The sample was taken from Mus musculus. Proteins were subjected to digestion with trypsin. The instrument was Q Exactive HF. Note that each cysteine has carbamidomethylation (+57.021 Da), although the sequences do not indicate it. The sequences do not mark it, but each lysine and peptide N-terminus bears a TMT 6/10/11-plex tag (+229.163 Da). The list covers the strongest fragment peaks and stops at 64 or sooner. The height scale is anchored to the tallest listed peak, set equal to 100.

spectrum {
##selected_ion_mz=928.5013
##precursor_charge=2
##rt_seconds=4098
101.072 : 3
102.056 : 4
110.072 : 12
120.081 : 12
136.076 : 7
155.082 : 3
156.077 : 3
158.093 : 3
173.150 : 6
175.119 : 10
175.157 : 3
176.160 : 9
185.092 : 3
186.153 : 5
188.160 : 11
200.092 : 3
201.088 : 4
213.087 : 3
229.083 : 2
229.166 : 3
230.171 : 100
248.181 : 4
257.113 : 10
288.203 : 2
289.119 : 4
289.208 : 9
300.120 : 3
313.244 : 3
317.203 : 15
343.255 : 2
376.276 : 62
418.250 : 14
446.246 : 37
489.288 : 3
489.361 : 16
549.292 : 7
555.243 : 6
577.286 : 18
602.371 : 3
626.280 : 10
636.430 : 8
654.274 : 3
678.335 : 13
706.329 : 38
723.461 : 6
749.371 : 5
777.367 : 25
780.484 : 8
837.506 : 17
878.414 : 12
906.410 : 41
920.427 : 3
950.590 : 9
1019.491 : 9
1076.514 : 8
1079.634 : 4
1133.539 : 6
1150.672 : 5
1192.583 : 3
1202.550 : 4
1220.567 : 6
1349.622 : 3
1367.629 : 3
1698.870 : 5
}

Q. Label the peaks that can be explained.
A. 102.056: imm E | 120.081: imm F | 201.088: internal EA | 230.171: whole tag | 289.208: a1 | 317.203: b1 | 376.276: y1 | 418.250: a2 | 446.246: b2 | 489.361: y2 | 549.292: a3 | 577.286: b3 | 636.430: y3 | 678.335: a4 | 706.329: b4 | 723.461: y4 | 749.371: a5 | 777.367: b5 | 780.484: y5 | 837.506: y6 | 878.414: a6 | 906.410: b6 | 950.590: y7 | 1019.491: b7 | 1076.514: b8 | 1079.634: y8 | 1133.539: b9 | 1150.672: y9 | 1202.550: b10-H2O | 1220.567: b10 | 1349.622: b11-H2O | 1367.629: b11

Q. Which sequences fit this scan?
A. SEMEAELGGSFIK, 99%

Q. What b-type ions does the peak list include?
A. b1, b2, b3, b4, b5, b6, b7, b8, b9, b10 and b11.

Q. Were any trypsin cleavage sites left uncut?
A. Count: 0.

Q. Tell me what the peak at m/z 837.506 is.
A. It is y6 at m/z 837.506: the last 6 residues (GGSFIK), charge 1+.